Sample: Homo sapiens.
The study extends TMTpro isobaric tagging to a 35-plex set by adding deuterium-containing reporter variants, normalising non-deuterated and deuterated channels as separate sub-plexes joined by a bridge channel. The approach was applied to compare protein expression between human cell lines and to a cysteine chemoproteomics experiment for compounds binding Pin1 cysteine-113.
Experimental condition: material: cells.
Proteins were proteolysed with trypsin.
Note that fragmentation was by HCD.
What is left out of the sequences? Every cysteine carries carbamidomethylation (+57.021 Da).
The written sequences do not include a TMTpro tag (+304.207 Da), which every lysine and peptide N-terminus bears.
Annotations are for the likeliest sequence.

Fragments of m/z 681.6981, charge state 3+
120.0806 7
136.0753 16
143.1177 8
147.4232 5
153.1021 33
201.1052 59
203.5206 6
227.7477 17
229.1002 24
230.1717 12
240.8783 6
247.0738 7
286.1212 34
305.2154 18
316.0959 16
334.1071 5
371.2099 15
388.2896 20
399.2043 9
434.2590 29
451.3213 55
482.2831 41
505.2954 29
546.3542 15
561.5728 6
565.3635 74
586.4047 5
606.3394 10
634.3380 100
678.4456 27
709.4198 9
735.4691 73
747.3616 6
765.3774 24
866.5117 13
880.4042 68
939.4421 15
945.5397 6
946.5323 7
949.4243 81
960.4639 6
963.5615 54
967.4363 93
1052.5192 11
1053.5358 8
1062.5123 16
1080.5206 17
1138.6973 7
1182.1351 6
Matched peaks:
ion	m/z
internal PM-CO	201.11
internal PM	229.10
internal MD	247.07
internal PMG	286.12
tag ion	305.22
internal MDS-H2O	316.10
internal MDS	334.11
internal IPMG	399.20
b1	434.26
y1	451.32
y6++	482.28
b2	505.30
y2	565.36
a3	606.34
b3	634.34
y3	678.45
y4	735.47
b4-H2O	747.36
b4	765.38
y5	866.51
b5	880.40
a6	939.44
y6-NH3	946.53
b6-H2O	949.42
y6	963.56
b6	967.44
a7	1052.52
b7-H2O	1062.51
b7	1080.52
First choice: EAEMDSIPMGLNK
Confidence in the match: 99%
Molecular formula: C75[13C]14H149N17[15N]4O28S2
Monoisotopic mass: 2042.0673 Da
Share of listed intensity explained: 83%
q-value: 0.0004
From protein: ATP-dependent RNA helicase DHX8 (DHX8, Q14562)
Residues: 495-507
Precursor neutral mass: 2042.072 Da
Order taken from the database: none